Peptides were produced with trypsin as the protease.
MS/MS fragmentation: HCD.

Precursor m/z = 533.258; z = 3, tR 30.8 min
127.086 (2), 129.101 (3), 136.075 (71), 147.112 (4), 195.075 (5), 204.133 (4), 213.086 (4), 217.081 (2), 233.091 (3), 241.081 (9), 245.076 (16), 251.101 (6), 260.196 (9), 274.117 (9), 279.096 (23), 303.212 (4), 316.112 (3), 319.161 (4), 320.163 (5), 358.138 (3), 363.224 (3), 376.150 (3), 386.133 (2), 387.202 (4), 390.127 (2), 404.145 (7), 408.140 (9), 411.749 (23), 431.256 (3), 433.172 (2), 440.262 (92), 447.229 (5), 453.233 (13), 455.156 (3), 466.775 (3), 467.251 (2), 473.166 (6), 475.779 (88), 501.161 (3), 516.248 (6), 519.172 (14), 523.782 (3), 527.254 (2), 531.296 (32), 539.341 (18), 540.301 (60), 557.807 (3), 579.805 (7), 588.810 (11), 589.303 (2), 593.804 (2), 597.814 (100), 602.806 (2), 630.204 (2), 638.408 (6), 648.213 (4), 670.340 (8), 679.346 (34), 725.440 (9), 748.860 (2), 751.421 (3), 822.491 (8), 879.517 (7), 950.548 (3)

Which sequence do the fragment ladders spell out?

A precursor at m/z 533.258 with charge 3+ means a neutral mass of 1596.752 Da.

From the C-terminus, the y series, with water plus one proton (19.018) as its origin:
y1 147.112: +128.094 = K
y2 303.212: +156.100 = R
y4 539.341: +236.129 = a gap that fits H + V (order open)
y5 638.408: +99.067 = V
y6 725.440: +87.032 = S
y7 822.491: +97.051 = P
y8 879.517: +57.026 = G
y9 950.548: +71.031 = A
Delta (MH+ - last y): 647.21 = an unresolved gap

b ladder (N-terminus first), start = proton (1.007):
b? 241.081: +240.074 = an unresolved gap
b? 404.145: +163.064 = Y
b? 519.172: +115.027 = D
b? 648.213: +129.041 = E

The steps fix [240.074]YDEAGPSV[236.129]RK, where a mass stands for residues that they leave open.

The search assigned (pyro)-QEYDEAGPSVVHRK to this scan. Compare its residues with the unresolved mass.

The gap of 240.074 is (pyro)-QE, calculated 240.075.
The gap of 236.129 is VH, calculated 236.127.
The peptide's calculated mass is 1596.753 Da.

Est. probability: 99%
Explained peaks:
| m/z | ion |
|---|---|
| 147.112 | y1 +K |
| 303.212 | y2 +R |
| 539.341 | y4 +VH |
| 638.408 | y5 +V |
| 725.440 | y6 +S |
| 363.224 | y6^2 |
| 822.491 | y7 +P |
| 411.749 | y7^2 |
| 879.517 | y8 +G |
| 440.262 | y8^2 |
| 950.548 | y9 +A |
| 475.779 | y9^2 |
| 540.301 | y10^2 +E |
| 597.814 | y11^2 +D |
| 679.346 | y12^2 +Y |
| 453.233 | y12^3 |
| 241.081 | b2 +(pyro)-QE |
| 404.145 | b3 +Y |
| 519.172 | b4 +D |
| 648.213 | b5 +E |
| 129.101 | y1-H2O |
| 431.256 | y8-H2O^2 |
| 466.775 | y9-H2O^2 |
| 531.296 | y10-H2O^2 |
| 588.810 | y11-H2O^2 |
| 589.303 | y11-NH3^2 |
| 670.340 | y12-H2O^2 |
| 386.133 | b3-H2O |
| 501.161 | b4-H2O |
| 630.204 | b5-H2O |
| 213.086 | a2 |
| 376.150 | a3 |
| 527.254 | precursor-H2O^3 |
| 217.081 | DE-CO internal |
| 245.076 | DE internal |
| 251.101 | YD-CO internal |
| 279.096 | YD internal |
| 316.112 | DEA internal |
| 390.127 | EYD-H2O internal |
| 408.140 | EYD internal |
| 136.075 | imm Y |